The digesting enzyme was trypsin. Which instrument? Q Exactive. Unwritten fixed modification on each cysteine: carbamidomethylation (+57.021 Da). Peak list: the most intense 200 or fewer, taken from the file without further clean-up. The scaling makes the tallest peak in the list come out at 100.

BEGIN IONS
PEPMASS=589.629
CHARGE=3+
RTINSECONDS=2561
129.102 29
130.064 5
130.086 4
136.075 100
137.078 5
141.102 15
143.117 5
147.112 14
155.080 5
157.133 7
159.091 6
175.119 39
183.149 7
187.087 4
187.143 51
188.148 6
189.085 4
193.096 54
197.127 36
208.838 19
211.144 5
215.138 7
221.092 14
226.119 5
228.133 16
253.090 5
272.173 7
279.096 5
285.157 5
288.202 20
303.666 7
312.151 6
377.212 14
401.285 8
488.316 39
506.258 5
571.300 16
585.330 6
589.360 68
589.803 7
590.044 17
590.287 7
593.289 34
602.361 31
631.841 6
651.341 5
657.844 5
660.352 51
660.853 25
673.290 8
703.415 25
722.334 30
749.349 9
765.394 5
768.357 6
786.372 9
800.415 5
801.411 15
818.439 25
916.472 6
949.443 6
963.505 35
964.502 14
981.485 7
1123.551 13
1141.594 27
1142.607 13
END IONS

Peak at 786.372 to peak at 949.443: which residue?
The spacing comes out at 163.071. That corresponds to tyrosine (Y), residue mass 163.063.

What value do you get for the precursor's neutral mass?
With 1.00728 as the proton mass, (m/z − 1.00728) × 3 = 1765.865 Da.

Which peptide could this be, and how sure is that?
GYVDHTLYDTNSILR [secure]

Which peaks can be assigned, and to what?
  136.075 imm(Y)
  137.078 imm(Y)+i
  175.119 y1
  187.143 int(TL-CO)
  188.148 int(TL-CO)+i
  193.096 a2
  197.127 int(TL-H2O)
  215.138 int(TL)
  221.092 b2
  253.090 int(DH)
  279.096 int(YD)
  288.202 y2
  401.285 y3
  488.316 y4
  585.330 y5-NH3
  602.361 y5
  657.844 y11-H2O^2
  673.290 b6
  703.415 y6
  765.394 y13-NH3^2
  768.357 b7-H2O
  786.372 b7
  800.415 y7-H2O
  801.411 y7-NH3
  818.439 y7
  949.443 b8
  963.505 y8-H2O
  964.502 y8-H2O+i
  981.485 y8

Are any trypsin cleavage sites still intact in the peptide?
None.

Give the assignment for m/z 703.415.
The signal at m/z 703.415 is annotated y6: the last 6 residues (TNSILR), charge 1+.

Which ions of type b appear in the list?
b2, b6, b7 and b8.